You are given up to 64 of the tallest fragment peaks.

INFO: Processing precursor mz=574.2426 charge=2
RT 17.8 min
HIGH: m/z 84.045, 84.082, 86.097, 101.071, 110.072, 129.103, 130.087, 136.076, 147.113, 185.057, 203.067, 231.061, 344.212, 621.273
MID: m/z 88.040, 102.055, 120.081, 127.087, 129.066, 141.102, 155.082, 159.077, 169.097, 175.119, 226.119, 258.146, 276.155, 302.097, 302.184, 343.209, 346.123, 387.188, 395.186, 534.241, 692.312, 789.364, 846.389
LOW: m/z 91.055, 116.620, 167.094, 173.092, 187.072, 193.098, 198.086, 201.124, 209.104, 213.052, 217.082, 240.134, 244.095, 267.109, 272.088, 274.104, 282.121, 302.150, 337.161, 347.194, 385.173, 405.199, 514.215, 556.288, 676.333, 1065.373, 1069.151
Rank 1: DDAGPASEEEK - 0.99
Mods: none
Calculated monoisotopic mass: 1146.4677 Da
Intensity explained: 55%
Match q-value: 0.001
Source protein: WPP domain-containing protein 2 (WPP2, Q9C500)
Location: 167-177
Ions assigned:
mz,ion
84.045,imm E-H2O
84.082,imm K-NH3
88.040,a1
102.055,imm E
129.103,y1-H2O
130.087,y1-NH3
147.113,y1
203.067,a2
213.052,b2-H2O
226.119,int(AGP)
231.061,b2
244.095,int(DAG)
258.146,y2-H2O
274.104,a3
276.155,y2
302.097,b3
346.123,int(SEE)
385.173,int(PASE)
387.188,y3-H2O
395.186,y7^2+
405.199,y3
514.215,int(PASEE)
534.241,y4
621.273,y5
692.312,y6
789.364,y7
846.389,y8

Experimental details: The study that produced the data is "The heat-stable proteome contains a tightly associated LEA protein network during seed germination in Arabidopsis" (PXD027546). Sample organism: Arabidopsis thaliana. The sample: strain: Col-0; genotype: wild type; extract: heat-stable protein fraction. The peptides come from proteins digested with trypsin. The measurements used Q Exactive HF as the mass spectrometer and HCD for fragmentation.